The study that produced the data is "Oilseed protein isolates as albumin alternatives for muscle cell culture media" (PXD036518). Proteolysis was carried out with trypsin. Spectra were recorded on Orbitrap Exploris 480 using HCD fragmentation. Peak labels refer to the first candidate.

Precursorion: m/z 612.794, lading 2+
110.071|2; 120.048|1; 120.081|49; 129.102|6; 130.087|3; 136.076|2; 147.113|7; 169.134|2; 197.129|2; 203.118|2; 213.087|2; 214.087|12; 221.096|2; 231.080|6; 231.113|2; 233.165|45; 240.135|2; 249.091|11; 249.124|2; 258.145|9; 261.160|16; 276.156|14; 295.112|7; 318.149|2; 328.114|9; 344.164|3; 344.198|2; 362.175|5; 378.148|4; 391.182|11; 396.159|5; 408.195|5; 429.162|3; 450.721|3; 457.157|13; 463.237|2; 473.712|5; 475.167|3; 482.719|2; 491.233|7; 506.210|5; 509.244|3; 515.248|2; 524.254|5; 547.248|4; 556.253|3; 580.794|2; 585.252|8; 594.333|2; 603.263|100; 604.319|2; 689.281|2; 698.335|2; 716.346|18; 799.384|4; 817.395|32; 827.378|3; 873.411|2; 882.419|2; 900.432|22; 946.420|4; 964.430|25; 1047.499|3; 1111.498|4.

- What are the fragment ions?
  147.113 y1+ +K; 276.156 y2+ +E; 391.182 y3+ +D; 506.210 y4+ +D; 603.263 y5+ +P; 716.346 y6+ +L; 817.395 y7+ +T; 964.430 y8+ +M(+15.99); 482.719 y8++; 1111.498 y9+ +F; 556.253 y9++; 261.160 b2+ +LF; 408.195 b3+ +M(+15.99); 509.244 b4+ +T; 129.102 y1-H2O+; 130.087 y1-NH3+; 258.145 y2-H2O+; 585.252 y5-H2O+; 698.335 y6-H2O+; 799.384 y7-H2O+; 900.432 y8-CH4SO+; 946.420 y8-H2O+; 450.721 y8-CH4SO++; 473.712 y8-H2O++; 1047.499 y9-CH4SO+; 524.254 y9-CH4SO++; 547.248 y9-H2O++; 344.198 b3-CH4SO+; 491.233 b4-H2O+; 604.319 b5-H2O+; 233.165 a2+; 580.794 precursor-CH4SO++; 213.087 int. PD; 221.096 int. M(+15.99)T-CO; 231.080 int. M(+15.99)T-H2O; 249.091 int. M(+15.99)T; 295.112 int. FM(+15.99); 328.114 int. PDD; 344.164 int. M(+15.99)TL-H2O; 362.175 int. M(+15.99)TL; 378.148 int. FM(+15.99)T-H2O; 396.159 int. FM(+15.99)T; 457.157 int. PDDE; 120.081 immonium F

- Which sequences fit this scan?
  1. LFM(+15.99)TLPDDEK [99%]

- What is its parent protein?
  BnaA10g03690D protein (BnaA10g03690D, A0A078IAU6, Brassica napus), residues 100 to 109 (other genes whose proteins hold it: 1).

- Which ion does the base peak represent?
  That peak, m/z 603.263, is y5+: the last 5 residues (PDDEK), charge 1+.

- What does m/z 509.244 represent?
  It is b4+ at m/z 509.244: the first 4 residues (LFMT), charge 1+.

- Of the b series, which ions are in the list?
  b2, b3 and b4.